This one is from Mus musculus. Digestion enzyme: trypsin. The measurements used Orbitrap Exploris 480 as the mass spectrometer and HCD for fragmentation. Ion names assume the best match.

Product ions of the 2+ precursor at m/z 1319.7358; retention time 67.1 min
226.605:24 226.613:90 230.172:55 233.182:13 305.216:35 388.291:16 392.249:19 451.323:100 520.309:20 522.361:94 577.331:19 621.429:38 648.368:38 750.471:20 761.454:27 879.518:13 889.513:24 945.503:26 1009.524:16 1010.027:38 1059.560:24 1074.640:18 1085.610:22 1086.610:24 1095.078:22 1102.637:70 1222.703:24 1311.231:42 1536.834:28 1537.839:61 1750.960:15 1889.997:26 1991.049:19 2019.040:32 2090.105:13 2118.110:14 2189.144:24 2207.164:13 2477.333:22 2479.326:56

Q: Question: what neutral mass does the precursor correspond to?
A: That works out to 2637.457 Da: (m/z − 1.00728) × 2.

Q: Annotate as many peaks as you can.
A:
- 451.32: y(1) +K(tmtpro)
- 522.36: y(2) +A
- 621.43: y(3) +V
- 750.47: y(4) +E
- 879.52: y(5) +E
- 1536.83: y(12)
- 392.25: b(1) +(tmtpro)-S
- 520.31: b(2) +Q
- 577.33: b(3) +G
- 648.37: b(4) +A
- 761.45: b(5) +I
- 889.51: b(6) +Q
- 1102.64: b(8) +GR
- 1009.52: b(17) 2+
- 1085.61: b(8)-NH3
- 1074.64: a(8)
- 1311.23: p-NH3 2+
- 305.22: tag ion
- 1010.03: b(17) 2+ 13C
- 1086.61: b(8)-NH3 13C

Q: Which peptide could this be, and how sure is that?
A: (tmtpro)-SQGAIQGRPPYAASAEEVAK(tmtpro)
Chance of being right: 0.99

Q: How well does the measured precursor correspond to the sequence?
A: Calculated m/z: 1319.7259; error: +7.5 ppm.

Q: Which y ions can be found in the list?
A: y1, y2, y3, y4, y5 and y12.